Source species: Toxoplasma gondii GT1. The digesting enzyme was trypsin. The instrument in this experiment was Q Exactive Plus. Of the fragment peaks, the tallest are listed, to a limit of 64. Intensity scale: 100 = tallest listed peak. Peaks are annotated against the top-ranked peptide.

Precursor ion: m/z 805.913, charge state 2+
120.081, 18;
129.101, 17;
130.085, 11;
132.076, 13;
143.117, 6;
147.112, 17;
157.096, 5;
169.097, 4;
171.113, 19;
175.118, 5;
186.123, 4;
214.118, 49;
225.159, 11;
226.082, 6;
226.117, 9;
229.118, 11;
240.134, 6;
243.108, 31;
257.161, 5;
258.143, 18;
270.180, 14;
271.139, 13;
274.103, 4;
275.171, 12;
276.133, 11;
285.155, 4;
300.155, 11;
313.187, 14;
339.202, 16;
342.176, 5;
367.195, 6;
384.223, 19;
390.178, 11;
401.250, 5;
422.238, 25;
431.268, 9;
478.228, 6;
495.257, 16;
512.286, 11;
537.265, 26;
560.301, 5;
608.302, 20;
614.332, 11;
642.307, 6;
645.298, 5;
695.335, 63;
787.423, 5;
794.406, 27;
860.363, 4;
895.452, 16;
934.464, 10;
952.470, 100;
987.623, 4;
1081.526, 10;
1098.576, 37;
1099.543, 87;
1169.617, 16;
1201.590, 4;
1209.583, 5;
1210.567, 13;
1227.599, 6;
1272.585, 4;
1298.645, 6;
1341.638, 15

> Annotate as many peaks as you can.
y1 +K at 147.112, y2 +Q at 275.171, y3 +F at 422.238, y4 +D at 537.265, y5 +A at 608.302, y6 +S at 695.335, y7 +V at 794.406, y8 +T at 895.452, y9 +G at 952.470, y10 +F at 1099.543, y11 +Q at 1227.599, y12 +N at 1341.638, b2 +LG at 171.113, b3 +V at 270.180, b4 +N at 384.223, b5 +Q at 512.286, y1-H2O at 129.101, y1-NH3 at 130.085, y2-H2O at 257.161, y2-NH3 at 258.143, y9-H2O at 934.464, y10-H2O at 1081.526, y11-H2O at 1209.583, y11-NH3 at 1210.567, b4-NH3 at 367.195, b5-NH3 at 495.257, a2 at 143.117, internal GV at 157.096, internal VN-CO at 186.123, internal VN at 214.118, internal NQ at 243.108, internal GVN at 271.139, internal SAD at 274.103, internal QF at 276.133, internal VNQ at 342.176, internal NQF at 390.178, imm(F) at 120.081

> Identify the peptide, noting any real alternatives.
1. LGVNQFGTVSADFQK (99%)

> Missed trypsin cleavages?
No, none.

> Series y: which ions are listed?
y1, y2, y3, y4, y5, y6, y7, y8, y9, y10, y11 and y12.

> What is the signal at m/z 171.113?
Assignment for m/z 171.113: b2, i.e. the first 2 residues (LG), charge 1+.

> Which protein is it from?
Proteasome beta subunit (TGGT1_314090, A0A125YJH3), residues 26 to 40.